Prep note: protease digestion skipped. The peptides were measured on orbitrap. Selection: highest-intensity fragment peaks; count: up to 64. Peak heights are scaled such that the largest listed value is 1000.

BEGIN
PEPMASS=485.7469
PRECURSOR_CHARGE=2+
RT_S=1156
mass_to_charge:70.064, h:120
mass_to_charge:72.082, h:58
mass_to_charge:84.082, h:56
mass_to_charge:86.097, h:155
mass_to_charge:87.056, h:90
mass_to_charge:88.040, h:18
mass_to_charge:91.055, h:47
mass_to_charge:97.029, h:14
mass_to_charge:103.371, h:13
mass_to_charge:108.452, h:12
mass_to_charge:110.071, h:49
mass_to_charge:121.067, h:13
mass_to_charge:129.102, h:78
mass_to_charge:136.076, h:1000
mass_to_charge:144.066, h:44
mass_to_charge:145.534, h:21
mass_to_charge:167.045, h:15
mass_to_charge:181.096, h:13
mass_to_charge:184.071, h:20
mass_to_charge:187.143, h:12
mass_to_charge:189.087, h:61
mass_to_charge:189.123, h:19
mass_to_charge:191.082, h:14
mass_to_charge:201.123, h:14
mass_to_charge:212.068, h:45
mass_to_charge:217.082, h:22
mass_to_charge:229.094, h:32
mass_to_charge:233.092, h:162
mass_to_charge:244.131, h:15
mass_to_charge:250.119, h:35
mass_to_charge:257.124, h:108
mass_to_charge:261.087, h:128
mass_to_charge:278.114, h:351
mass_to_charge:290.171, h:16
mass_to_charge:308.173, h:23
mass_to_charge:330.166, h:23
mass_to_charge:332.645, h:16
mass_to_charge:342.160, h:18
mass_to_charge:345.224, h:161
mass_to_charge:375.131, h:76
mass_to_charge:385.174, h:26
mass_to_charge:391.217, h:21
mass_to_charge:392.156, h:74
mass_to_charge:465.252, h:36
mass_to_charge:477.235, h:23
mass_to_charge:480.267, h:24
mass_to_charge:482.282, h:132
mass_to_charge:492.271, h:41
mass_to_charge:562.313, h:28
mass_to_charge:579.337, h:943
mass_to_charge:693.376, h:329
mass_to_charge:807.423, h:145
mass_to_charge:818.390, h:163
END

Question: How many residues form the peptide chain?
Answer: Residue count: 8.

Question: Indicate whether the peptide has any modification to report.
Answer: No, none.

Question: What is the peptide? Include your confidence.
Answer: YNNPHRAV
P(correct): 99%

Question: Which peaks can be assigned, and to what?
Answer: 136.08: Y immonium; 579.34: y(5); 278.11: b(2); 693.38: y(6); 345.22: y(3); 807.42: y(7); 482.28: y(4); 261.09: b(2)-NH3; 70.06: P immonium; 87.06: N immonium; 375.13: b(3)-NH3; 392.16: b(3); 72.08: V immonium; 110.07: H immonium; 465.25: y(4)-NH3; 250.12: a(2); 229.09: int(NN); 562.31: y(5)-NH3; 477.24: prec-NH3^2; 391.22: int(PHR); 189.12: y(2); 290.17: y(5)^2

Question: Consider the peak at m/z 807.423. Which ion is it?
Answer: Ion y(7) is the peak at m/z 807.423: the last 7 residues (NNPHRAV), charge 1+.

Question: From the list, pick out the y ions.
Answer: y2, y3, y4, y5, y6 and y7.